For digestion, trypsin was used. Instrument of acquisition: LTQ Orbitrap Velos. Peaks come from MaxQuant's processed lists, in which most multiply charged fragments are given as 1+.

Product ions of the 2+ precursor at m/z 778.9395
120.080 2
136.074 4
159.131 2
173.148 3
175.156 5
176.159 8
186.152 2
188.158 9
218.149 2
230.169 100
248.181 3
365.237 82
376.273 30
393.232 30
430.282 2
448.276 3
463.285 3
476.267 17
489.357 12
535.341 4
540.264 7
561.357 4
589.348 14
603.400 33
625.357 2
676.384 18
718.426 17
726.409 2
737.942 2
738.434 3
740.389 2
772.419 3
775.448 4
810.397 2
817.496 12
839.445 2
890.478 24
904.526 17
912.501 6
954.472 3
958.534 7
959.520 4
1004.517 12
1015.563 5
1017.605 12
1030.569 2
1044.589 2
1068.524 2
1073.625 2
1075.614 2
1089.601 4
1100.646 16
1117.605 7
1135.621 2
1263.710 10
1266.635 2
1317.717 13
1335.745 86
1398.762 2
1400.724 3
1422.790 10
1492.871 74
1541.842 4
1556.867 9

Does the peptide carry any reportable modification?
Yes, modified as follows: a TMT 6/10/11-plex tag on the N-terminus, oxidation on M2 and a TMT 6/10/11-plex tag on K9.

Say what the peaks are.
| m/z | ion |
|---|---|
| 136.074 | Imm-Y |
| 230.169 | whole tag |
| 365.237 | a1+ |
| 376.273 | y1+ |
| 393.232 | b1+ |
| 476.267 | b2-CH4SO+ |
| 489.357 | y2+ |
| 540.264 | b2+ |
| 589.348 | b3-CH4SO+ |
| 603.400 | y3+ |
| 625.357 | a3+ |
| 676.384 | b4-CH4SO+ |
| 718.426 | y4+ |
| 740.389 | b4+ |
| 775.448 | b5-CH4SO+ |
| 817.496 | y5+ |
| 839.445 | b5+ |
| 890.478 | b6-CH4SO+ |
| 904.526 | y6+ |
| 954.472 | b6+ |
| 1004.517 | b7-CH4SO+ |
| 1017.605 | y7+ |
| 1068.524 | b7+ |
| 1100.646 | y8-CH4SO+ |
| 1117.605 | b8-CH4SO+ |
| 1556.867 | parent+ |

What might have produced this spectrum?
[TMT6plex]-YM[Oxidation]LSVDNLK[TMT6plex]
P(correct): 0.99
Alternatives: none

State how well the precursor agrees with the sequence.
Against the calculated m/z of 778.9416, the error is -2.6 ppm.

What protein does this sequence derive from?
Dynamin-1 (Dnm1, P39053), residues 563 to 571.

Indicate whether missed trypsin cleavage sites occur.
The peptide contains none.